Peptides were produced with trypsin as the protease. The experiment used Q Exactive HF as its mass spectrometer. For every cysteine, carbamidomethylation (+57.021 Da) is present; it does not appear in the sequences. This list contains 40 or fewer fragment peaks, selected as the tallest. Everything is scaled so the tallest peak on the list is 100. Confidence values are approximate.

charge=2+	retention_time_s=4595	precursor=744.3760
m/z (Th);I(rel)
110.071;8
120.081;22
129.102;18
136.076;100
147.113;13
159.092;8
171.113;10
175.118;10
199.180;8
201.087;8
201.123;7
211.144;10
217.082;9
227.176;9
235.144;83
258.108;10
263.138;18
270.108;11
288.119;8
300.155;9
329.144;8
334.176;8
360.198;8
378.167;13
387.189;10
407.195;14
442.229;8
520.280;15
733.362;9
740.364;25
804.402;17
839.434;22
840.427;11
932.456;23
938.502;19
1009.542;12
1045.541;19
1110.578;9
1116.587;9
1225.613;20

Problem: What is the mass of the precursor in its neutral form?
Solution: The neutral mass is 1486.737 Da, from (m/z − 1.00728) × 2.

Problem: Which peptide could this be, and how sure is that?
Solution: YVDTAVVGYLMEK
Assignment confidence: confident

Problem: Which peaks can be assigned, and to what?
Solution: {"129.10": "y1-H2O+", "136.08": "Imm-Y", "147.11": "y1+", "171.11": "int(AV)", "217.08": "int(DT)", "235.14": "a2+", "263.14": "b2+", "270.11": "int(DTA-H2O)", "288.12": "int(DTA)", "334.18": "int(GYL)", "378.17": "b3+", "387.19": "int(VDTA)", "407.20": "y3+", "520.28": "y4+", "740.36": "y6+", "839.43": "y7+", "938.50": "y8+", "1009.54": "y9+", "1110.58": "y10+", "1225.61": "y11+"}